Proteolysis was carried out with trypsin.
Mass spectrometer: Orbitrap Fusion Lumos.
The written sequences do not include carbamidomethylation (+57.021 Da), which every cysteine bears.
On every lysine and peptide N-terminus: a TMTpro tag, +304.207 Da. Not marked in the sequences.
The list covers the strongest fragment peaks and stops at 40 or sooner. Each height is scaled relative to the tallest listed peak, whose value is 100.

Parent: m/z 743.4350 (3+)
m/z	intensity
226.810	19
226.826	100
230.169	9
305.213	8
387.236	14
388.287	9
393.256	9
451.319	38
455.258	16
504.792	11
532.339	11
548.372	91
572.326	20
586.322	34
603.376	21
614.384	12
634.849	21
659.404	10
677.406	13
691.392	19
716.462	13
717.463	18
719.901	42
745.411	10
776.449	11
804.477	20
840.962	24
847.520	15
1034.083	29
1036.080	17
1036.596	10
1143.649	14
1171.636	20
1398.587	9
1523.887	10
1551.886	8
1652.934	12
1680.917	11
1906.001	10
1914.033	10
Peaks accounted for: 548.372 = y2, 719.901 = b10 2+, 451.319 = y1, 586.322 = b7 2+, 840.962 = b12 2+, 634.849 = b8 2+, 1171.636 = b7, 691.392 = b9 2+, 455.258 = b5 2+, 847.520 = y5, 1143.649 = a7, 387.236 = y4-NH3 2+, 677.406 = y3, 1652.934 = a12, 776.449 = b11 2+, 1680.917 = b12, 504.792 = b6 2+, 1523.887 = a11, 659.404 = y3-H2O, 305.213 = whole tag, 1551.886 = b11
Top candidate: AFRTEVYPIGIEPK
Assignment confidence: 99%
Theoretical neutral mass: 2227.2862 Da
Precursor mass error: -1.4 ppm
Matched intensity: 55%
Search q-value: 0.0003
Neutral mass: 2227.283 Da